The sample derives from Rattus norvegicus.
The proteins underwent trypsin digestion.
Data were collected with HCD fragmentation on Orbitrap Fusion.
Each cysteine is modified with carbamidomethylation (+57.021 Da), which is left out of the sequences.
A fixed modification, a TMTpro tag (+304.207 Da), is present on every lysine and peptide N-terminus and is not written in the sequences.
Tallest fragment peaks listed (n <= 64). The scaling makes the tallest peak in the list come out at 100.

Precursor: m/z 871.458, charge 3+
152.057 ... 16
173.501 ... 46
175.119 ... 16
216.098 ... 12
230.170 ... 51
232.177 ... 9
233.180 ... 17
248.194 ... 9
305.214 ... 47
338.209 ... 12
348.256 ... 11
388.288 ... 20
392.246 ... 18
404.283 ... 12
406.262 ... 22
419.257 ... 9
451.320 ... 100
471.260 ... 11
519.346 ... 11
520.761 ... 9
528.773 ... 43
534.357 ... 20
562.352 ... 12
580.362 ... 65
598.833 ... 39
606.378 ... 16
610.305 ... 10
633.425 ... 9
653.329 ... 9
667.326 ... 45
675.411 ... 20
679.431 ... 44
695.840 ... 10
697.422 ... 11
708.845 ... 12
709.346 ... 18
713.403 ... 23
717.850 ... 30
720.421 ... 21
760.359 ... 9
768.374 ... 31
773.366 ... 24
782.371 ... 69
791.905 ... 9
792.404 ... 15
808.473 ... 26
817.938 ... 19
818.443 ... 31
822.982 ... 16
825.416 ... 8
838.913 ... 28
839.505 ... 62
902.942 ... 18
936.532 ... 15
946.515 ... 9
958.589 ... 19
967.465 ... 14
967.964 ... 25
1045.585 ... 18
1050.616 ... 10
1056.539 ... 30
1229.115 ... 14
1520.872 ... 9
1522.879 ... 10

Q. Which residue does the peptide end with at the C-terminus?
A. Residue: lysine (K).

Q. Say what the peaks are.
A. 451.320 y_1 +K | 580.362 y_2 +E | 679.431 y_3 +V | 808.473 y_4 +E | 936.532 y_5 +Q | 404.283 b_1 +V | 675.411 b_3 +RD | 338.209 b_3²⁺ | 471.260 b_5²⁺ +HE | 1056.539 b_6 +D | 528.773 b_6²⁺ | 610.305 b_7²⁺ +Y | 667.326 b_8²⁺ +N | 717.850 b_9²⁺ +T | 782.371 b_10²⁺ +E | 838.913 b_11²⁺ +L | 902.942 b_12²⁺ +Q | 967.465 b_13²⁺ +E | 562.352 y_2-H2O | 708.845 b_9-H2O²⁺ | 773.366 b_10-H2O²⁺ | 216.098 NT internal | 305.214 tag ion | 709.346 b_9-H2O²⁺ iso1 | 967.964 b_13²⁺ iso1

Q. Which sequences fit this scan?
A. VRDHEDYNTELQEVEK
Assignment confidence: fairly confident, 90%
Could also be: none found

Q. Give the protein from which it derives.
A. Spectrin repeat containing nuclear envelope protein 1 (Syne1, A0ABK0LEP2), residues 3909 to 3924; it is shared, with other genes numbering 1.